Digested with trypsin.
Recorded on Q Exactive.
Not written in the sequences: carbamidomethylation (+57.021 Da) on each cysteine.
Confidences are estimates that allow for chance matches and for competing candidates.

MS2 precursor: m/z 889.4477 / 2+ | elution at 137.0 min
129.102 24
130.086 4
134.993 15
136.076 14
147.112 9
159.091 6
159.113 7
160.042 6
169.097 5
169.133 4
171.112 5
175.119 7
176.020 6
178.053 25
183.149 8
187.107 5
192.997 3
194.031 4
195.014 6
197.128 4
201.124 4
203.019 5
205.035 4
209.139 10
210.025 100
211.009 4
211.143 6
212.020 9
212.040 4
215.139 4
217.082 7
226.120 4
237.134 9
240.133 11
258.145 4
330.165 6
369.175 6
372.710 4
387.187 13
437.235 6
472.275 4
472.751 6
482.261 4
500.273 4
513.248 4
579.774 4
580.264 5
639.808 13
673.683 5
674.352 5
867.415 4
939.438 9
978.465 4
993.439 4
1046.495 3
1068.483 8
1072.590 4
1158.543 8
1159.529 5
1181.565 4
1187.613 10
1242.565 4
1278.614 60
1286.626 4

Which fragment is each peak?
y1 +R at 175.119; y7 at 939.438; y8 +E at 1068.483; y9 +L at 1181.565; y10 +P at 1278.614; y10 2+ at 639.808; b2 +TD at 217.082; b3 +L at 330.165; b4 +G at 387.187; b5 +L at 500.273; b4-H2O at 369.175; b5-H2O at 482.261; a5 at 472.275

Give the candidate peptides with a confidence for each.
TDLGLPLEFQDTICR [0.90]

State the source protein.
Protein ROOT PRIMORDIUM DEFECTIVE 1 (LOC104210004, A0A1U7UWE1, Nicotiana sylvestris), residues 243 to 257; number of other genes with the same peptide: 1.